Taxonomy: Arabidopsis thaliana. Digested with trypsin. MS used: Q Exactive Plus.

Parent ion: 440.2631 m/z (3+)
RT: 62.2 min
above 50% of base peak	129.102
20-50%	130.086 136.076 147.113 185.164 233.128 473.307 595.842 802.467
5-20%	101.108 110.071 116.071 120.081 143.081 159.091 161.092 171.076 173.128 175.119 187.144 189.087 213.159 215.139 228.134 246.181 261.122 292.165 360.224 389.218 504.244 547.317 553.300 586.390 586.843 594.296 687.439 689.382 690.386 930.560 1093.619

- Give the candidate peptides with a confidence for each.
  KPYKDTLINVK
Confidence in the match: confident, 99%
Competing matches: none

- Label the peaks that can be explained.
  147.113: y1; 246.181: y2; 360.224: y3; 473.307: y4; 586.390: y5; 687.439: y6; 802.467: y7; 930.560: y8; 1093.619: y9; 547.317: y9^2+; 595.842: y10^2+; 389.218: b3; 586.843: b10^2+; 129.102: y1-H2O; 130.086: y1-NH3; 101.108: a1; 187.144: internal TL-CO; 215.139: internal TL; 228.134: internal IN; 233.128: internal PY-CO; 261.122: internal PY; 292.165: internal YK; 504.244: internal PYKD; 136.076: immonium Y

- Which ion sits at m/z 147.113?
  The peak at m/z 147.113 is the ion y1, which here means the last residue (K), charge 1+.

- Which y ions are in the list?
  y1, y2, y3, y4, y5, y6, y7, y8, y9 and y10.